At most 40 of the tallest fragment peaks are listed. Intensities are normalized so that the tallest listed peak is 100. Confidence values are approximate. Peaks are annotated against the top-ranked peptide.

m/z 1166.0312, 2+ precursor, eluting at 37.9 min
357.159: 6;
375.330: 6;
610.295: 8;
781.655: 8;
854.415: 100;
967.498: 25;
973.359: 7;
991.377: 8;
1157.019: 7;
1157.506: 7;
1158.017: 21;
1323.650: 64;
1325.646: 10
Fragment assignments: 610.295 y5; 854.415 y7; 967.498 y8; 1323.650 y11; 991.377 b10-17; 1157.019 p-18^2+; 1157.506 p-17^2+; 357.159 internal PC[+57.0215]V
Candidates:
1) QTYGGNSNGEPC[+57.0215]VLPFTYNGR	0.60
Precursor neutral mass: 2330.048 Da

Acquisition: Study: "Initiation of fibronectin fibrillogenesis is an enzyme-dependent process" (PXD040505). Source organism: Homo sapiens. The enzyme used for digestion was trypsin. Fragmentation = HCD.